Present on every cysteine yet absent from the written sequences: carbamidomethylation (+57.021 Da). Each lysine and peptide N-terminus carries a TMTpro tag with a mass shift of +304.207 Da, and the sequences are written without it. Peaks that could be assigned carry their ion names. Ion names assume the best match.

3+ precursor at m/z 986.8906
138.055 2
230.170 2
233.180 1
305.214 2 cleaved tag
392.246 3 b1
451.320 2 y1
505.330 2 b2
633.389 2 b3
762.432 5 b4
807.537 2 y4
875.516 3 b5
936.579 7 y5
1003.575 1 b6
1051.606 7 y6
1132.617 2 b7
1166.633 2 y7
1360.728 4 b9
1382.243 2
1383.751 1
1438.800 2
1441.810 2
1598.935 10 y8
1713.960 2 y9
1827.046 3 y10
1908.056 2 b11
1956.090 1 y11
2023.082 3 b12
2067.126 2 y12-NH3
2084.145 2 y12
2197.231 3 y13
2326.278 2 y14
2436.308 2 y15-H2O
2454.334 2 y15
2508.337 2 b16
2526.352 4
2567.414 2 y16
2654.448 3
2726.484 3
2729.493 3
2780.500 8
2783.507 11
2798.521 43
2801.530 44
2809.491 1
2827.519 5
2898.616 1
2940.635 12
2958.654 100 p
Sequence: SIQEIQELDKDDESLRK [99%]
Calculated mass: 2957.6491 Da
Error: +0.3 ppm
Matched intensity: 54%
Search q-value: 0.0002
Precursor neutral mass: 2957.650 Da
Residues whose order the peaks leave open: S14-R16

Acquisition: Species of origin: Rattus norvegicus. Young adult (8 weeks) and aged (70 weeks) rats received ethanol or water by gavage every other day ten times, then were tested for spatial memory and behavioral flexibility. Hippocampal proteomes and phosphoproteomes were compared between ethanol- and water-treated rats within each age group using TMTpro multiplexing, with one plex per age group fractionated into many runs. The proteins had been digested by trypsin. Analysis was carried out on Q Exactive HF.